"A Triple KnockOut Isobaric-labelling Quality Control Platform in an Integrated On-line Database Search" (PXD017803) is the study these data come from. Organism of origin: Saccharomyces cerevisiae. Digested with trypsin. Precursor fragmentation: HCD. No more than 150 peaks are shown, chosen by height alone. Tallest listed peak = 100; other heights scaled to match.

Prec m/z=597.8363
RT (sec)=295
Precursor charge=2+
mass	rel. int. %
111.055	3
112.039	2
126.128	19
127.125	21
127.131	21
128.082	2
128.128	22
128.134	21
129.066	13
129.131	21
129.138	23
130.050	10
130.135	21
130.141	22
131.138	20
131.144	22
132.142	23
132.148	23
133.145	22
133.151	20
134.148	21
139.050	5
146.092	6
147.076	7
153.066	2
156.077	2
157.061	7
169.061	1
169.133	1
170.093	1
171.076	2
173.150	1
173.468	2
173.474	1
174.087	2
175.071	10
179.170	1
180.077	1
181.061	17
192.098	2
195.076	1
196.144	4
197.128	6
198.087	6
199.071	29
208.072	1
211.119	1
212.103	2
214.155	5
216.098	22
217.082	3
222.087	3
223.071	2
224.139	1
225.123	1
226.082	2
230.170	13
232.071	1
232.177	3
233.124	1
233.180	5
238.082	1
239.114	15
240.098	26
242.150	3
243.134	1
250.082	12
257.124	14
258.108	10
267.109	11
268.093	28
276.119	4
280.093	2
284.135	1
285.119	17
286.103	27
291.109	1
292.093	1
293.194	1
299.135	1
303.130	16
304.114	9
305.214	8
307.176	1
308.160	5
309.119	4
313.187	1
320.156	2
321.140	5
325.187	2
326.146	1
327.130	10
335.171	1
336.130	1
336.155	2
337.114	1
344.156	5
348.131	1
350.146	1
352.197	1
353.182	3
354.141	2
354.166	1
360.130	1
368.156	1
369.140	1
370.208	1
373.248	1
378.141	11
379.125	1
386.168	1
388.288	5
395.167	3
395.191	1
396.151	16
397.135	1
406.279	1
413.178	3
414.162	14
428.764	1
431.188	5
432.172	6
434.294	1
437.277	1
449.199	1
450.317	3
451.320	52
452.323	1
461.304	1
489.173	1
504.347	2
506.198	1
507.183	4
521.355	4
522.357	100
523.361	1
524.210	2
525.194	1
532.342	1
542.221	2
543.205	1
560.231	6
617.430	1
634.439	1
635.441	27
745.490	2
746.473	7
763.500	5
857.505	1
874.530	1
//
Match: (+42.01)-SSSQQIAK(+304.21) (99%)
Modified residues: acetylation on the N-terminus and an iTRAQ 8-plex tag on K8; Chemical formula: C43[13C]7H87N14[15N]O18; Error: +1.8 ppm; Backbone bonds with an ion: 7 of 7; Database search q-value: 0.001; Taxon: Saccharomyces cerevisiae; Residues whose order the peaks leave open: none
Annotation:
130.050 b(1)
199.071 b(2)-H2O
217.082 b(2)
276.119 a(3)
285.119 internal SSQ-H2O
286.103 b(3)-H2O
303.130 internal SSQ
304.114 b(3)
305.214 intact tag
313.187 internal QIA
326.146 internal SQQ-H2O
344.156 internal SQQ
370.208 internal QQI
414.162 b(4)-H2O
431.188 internal SSQQ
432.172 b(4)
434.294 y(1)-NH3
451.320 y(1)
452.323 y(1) iso1
504.347 y(2)-H2O
522.357 y(2)
523.361 y(2) iso1
542.221 b(5)-H2O
543.205 b(5)-NH3
560.231 b(5)
617.430 y(3)-H2O
635.441 y(3)
745.490 y(4)-H2O
746.473 y(4)-NH3
763.500 y(4)
874.530 y(5)-NH3